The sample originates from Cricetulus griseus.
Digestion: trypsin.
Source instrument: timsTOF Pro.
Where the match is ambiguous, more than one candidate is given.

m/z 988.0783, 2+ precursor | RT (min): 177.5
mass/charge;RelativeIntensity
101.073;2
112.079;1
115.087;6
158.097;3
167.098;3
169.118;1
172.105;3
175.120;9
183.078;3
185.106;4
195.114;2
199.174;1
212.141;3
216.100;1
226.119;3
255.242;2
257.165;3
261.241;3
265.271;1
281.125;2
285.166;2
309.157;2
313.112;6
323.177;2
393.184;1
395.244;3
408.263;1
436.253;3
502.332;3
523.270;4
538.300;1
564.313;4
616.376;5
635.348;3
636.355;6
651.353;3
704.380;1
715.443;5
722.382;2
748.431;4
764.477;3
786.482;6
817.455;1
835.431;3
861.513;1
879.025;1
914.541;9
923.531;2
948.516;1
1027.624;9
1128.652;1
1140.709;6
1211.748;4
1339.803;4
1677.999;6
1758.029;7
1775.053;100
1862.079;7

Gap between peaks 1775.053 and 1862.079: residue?
The gap comes to 87.026. The residue that fits is serine (S), residue mass 87.032.

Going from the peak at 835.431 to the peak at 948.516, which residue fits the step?
Here the gap is 113.085, a match for leucine or isoleucine (L/I) with its residue mass of 113.084.

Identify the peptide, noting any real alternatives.
[Acetyl]-ASPPQLQALLQAVNTLLR (prob. 0.90)

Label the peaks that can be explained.
y1 at 175.12; b2-H2O at 183.08; internal PP at 195.11; internal PQ at 226.12; internal PPQL at 436.25; y4 at 502.33; internal PQLQA at 538.30; internal PPQLQ at 564.31; y5 at 616.38; internal PPQLQA at 635.35; y6 at 715.44; y7 at 786.48; b8 at 835.43; y16-H2O²⁺ at 879.03; y8 at 914.54; b9 at 948.52; y9 at 1027.62; y10 at 1140.71; y11 at 1211.75; y12 at 1339.80; y15 at 1678.00; y16-NH3 at 1758.03; y16 at 1775.05; y17 at 1862.08

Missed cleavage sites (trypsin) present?
None.

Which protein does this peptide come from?
Peroxisomal membrane protein 4 (H671_6g15514, A0A061HXW3), residues 46 to 63 (shared; other genes: 1).

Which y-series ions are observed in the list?
y1, y4, y5, y6, y7, y8, y9, y10, y11, y12, y15, y16 and y17.